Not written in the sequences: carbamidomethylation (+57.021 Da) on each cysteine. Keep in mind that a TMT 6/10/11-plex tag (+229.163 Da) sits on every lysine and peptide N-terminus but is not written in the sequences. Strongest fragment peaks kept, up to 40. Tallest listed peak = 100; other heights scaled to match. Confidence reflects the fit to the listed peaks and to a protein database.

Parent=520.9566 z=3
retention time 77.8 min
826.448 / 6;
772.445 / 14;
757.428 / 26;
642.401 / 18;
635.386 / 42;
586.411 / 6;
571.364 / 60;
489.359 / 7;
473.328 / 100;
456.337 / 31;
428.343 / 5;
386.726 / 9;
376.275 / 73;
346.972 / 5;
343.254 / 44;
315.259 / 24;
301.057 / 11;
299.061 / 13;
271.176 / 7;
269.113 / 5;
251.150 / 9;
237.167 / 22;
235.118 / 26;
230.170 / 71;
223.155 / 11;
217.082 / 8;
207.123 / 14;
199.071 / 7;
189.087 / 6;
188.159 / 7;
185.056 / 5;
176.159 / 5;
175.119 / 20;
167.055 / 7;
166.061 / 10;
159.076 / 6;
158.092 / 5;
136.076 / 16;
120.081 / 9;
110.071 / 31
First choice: IIN[Deamidated]ADSEDPK
Assignment confidence: firm, 99%
PTMs: deamidation on N3 | Calculated monoisotopic mass: 1559.8448 Da | Backbone bonds with an ion: 7 of 9 | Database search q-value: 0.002
Peaks accounted for: 189.087 = int SE-CO, 199.071 = int SE-H2O, 217.082 = int SE, 230.170 = tag ion, 237.167 = y2^2, 315.259 = a1, 343.254 = b1, 376.275 = y1, 428.343 = a2, 456.337 = b2, 473.328 = y2, 571.364 = b3, 642.401 = b4, 757.428 = b5, 826.448 = b6-H2O

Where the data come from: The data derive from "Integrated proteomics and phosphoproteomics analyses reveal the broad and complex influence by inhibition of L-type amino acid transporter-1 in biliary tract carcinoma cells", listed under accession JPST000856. The sample was obtained from Homo sapiens. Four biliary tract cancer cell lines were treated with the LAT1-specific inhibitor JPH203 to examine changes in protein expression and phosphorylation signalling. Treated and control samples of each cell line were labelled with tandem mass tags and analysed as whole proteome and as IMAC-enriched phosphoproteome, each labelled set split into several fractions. The sample: strain: KKU-100; material: biliary tract cancer cells; extract: whole proteome. For digestion, trypsin was used. Instrument for these spectra: Q Exactive.